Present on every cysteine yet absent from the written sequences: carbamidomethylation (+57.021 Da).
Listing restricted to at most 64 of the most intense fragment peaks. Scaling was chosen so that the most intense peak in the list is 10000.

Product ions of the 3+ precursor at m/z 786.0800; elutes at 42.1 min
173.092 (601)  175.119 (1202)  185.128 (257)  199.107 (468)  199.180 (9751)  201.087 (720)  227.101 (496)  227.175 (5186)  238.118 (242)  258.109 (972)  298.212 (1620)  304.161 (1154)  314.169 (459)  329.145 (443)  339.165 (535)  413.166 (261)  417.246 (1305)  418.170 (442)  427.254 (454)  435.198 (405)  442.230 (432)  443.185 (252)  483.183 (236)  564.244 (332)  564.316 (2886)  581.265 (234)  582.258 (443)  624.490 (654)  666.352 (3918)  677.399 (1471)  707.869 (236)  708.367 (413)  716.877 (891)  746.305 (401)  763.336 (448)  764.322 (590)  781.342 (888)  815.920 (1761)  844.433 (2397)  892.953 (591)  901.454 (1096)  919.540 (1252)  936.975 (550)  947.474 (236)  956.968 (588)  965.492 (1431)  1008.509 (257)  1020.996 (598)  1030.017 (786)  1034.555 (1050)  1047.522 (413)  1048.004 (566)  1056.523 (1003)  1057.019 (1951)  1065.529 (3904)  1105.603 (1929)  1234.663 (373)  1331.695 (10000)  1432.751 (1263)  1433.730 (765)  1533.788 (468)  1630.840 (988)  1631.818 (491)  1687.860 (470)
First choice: IIAEGANGPTTPEADKIFLERN
Posterior probability: 99%
Error: +4.7 ppm; Measured neutral mass: 2355.218 Da
Peaks accounted for:
173.092 (601) [int AE-CO]  175.119 (1202) [?]  185.128 (257) [int IA]  199.107 (468) [int PT]  199.180 (9751) [a2]  201.087 (720) [int AE]  227.101 (496) [int PE]  227.175 (5186) [b2]  238.118 (242) [?]  258.109 (972) [int AEG]  298.212 (1620) [b3]  304.161 (1154) [?]  314.169 (459) [int IAE]  329.145 (443) [int AEGA]  339.165 (535) [?]  413.166 (261) [int PEAD]  417.246 (1305) [?]  418.170 (442) [?]  427.254 (454) [b4]  435.198 (405) [?]  442.230 (432) [?]  443.185 (252) [?]  483.183 (236) [?]  564.244 (332) [?]  564.316 (2886) [?]  581.265 (234) [?]  582.258 (443) [?]  624.490 (654) [?]  666.352 (3918) [y11^2]  677.399 (1471) [?]  707.869 (236) [y12-H2O^2]  708.367 (413) [b8-H2O]  716.877 (891) [y12^2]  746.305 (401) [?]  763.336 (448) [?]  764.322 (590) [?]  781.342 (888) [?]  815.920 (1761) [y14^2]  844.433 (2397) [y15^2]  892.953 (591) [y16-NH3^2]  901.454 (1096) [y16^2]  919.540 (1252) [y7]  936.975 (550) [y17^2]  947.474 (236) [?]  956.968 (588) [y18-NH3^2]  965.492 (1431) [y18^2]  1008.509 (257) [b11-NH3]  1020.996 (598) [y19-H2O^2]  1030.017 (786) [y19^2]  1034.555 (1050) [y8]  1047.522 (413) [?]  1048.004 (566) [?]  1056.523 (1003) [y20-H2O^2]  1057.019 (1951) [y20-NH3^2]  1065.529 (3904) [y20^2]  1105.603 (1929) [y9]  1234.663 (373) [y10]  1331.695 (10000) [y11]  1432.751 (1263) [y12]  1433.730 (765) [?]  1533.788 (468) [y13]  1630.840 (988) [y14]  1631.818 (491) [?]  1687.860 (470) [y15]

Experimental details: The sample derives from Homo sapiens. Fragmentation was done with HCD.